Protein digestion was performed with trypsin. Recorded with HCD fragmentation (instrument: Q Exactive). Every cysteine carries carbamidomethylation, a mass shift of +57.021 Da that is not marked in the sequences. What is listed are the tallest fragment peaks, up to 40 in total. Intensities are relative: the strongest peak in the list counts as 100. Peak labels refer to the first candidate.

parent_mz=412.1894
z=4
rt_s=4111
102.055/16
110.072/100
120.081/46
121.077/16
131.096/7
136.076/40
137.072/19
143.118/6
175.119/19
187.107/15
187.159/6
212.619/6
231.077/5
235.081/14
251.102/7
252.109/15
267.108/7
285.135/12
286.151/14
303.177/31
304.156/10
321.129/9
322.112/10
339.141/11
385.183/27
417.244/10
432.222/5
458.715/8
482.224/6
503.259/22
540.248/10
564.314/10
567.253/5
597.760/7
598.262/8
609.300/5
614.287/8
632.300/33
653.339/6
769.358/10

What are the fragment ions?
m/z 175.12: y1
m/z 303.18: y2
m/z 432.22: y3
m/z 503.26: y4
m/z 632.30: y5
m/z 769.36: y6
m/z 385.18: y6^2
m/z 458.72: y7^2
m/z 540.25: y8^2
m/z 597.76: y9^2
m/z 482.22: y11^3
m/z 339.14: b3
m/z 567.25: b5
m/z 286.15: y2-NH3
m/z 614.29: y5-H2O
m/z 321.13: b3-H2O
m/z 322.11: b3-NH3
m/z 252.11: int(NH)
m/z 267.11: int(HE)
m/z 285.14: int(FH)
m/z 102.06: Imm-E
m/z 110.07: Imm-H
m/z 120.08: Imm-F
m/z 136.08: Imm-Y
m/z 598.26: y9^2 iso1

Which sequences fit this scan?
  SNHIDYFHEAEQR [99%]